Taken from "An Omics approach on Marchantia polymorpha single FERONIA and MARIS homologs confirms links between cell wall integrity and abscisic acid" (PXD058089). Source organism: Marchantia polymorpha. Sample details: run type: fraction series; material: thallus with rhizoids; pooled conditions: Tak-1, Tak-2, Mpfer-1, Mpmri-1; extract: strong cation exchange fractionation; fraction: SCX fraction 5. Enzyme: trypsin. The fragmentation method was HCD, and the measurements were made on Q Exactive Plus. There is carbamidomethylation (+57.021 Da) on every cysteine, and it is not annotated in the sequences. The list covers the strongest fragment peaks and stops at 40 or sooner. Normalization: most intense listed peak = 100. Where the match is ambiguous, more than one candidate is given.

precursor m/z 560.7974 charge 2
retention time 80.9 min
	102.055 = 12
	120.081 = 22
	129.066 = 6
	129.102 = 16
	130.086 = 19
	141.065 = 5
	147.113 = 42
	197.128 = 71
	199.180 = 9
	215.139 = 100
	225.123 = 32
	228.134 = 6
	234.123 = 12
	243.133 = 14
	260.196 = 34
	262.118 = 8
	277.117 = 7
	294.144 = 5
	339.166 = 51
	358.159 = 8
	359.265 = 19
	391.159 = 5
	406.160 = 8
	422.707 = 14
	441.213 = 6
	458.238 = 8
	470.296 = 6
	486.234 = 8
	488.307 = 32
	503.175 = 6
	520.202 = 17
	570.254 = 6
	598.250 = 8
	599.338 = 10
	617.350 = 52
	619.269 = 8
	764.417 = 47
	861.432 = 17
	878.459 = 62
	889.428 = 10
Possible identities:
1. ELNFEEVLK (confident, 99%)
Modified residues: none
Matched intensity: 80%
Cleavages seen: 7 of 8
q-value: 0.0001
From protein: Uncharacterized protein (Mp_3g06930, A0AAF6AY61)
Neutral mass: 1119.580 Da
Residues whose order the peaks leave open: E1-L2
Annotated peaks: 102.06 -> a1, 120.08 -> imm F, 129.10 -> y1-H2O, 130.09 -> y1-NH3, 147.11 -> y1, 215.14 -> a2, 225.12 -> b2-H2O, 228.13 -> LN internal, 234.12 -> NF-CO internal, 243.13 -> b2, 260.20 -> y2, 262.12 -> NF internal, 277.12 -> FE internal, 339.17 -> b3-H2O, 358.16 -> EEV internal, 359.27 -> y3, 391.16 -> NFE internal, 406.16 -> FEE internal, 470.30 -> y4-H2O, 486.23 -> b4-H2O, 488.31 -> y4, 520.20 -> NFEE internal, 599.34 -> y5-H2O, 617.35 -> y5, 764.42 -> y6, 861.43 -> y7-NH3, 878.46 -> y7